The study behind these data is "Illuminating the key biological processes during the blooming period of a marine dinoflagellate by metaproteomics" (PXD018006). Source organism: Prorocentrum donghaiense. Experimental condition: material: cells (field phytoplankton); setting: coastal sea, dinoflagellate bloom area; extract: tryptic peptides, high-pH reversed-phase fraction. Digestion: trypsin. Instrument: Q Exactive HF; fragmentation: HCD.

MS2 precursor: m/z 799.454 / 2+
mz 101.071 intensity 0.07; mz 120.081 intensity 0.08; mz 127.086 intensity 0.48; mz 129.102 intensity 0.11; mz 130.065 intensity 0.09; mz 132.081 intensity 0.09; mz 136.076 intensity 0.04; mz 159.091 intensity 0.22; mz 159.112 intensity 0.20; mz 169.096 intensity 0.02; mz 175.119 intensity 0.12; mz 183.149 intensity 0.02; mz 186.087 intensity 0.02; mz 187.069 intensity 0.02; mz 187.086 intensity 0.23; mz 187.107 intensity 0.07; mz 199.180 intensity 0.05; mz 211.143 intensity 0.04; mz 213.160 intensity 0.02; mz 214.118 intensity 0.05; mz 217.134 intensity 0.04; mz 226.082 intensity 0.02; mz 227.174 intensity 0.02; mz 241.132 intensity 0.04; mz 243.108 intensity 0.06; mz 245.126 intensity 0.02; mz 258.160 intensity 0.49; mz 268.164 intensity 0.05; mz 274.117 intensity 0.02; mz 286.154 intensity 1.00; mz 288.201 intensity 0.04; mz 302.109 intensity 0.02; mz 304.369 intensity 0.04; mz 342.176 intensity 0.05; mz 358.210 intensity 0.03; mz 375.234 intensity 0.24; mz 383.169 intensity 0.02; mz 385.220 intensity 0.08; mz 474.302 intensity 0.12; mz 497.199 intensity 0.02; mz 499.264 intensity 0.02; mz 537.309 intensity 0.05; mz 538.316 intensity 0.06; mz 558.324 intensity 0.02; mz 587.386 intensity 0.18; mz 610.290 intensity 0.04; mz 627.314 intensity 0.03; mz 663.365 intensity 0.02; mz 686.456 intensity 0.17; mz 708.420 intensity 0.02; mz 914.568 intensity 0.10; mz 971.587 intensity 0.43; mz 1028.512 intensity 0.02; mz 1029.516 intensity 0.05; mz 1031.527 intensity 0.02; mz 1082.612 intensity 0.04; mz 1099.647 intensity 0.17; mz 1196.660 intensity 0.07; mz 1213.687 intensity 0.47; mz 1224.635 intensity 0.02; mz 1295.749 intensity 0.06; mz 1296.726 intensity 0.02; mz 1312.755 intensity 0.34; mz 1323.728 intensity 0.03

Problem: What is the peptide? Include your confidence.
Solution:
1) VWVNQGDIVLVSLR | 99%

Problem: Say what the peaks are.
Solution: 101.071 (imm(Q)), 159.091 (imm(W)), 159.112 (int. VS-CO), 169.096 (int. VS-H2O), 175.119 (y1), 186.087 (int. QG), 187.107 (int. VS), 213.160 (int. IV), 214.118 (int. VN), 243.108 (int. NQ), 258.160 (a2), 286.154 (b2), 288.201 (y2), 342.176 (int. VNQ), 358.210 (y3-NH3), 375.234 (y3), 385.220 (b3), 474.302 (y4), 499.264 (b4), 587.386 (y5), 686.456 (y6), 914.568 (y8), 971.587 (y9), 1082.612 (y10-NH3), 1099.647 (y10), 1196.660 (y11-NH3), 1213.687 (y11), 1312.755 (y12)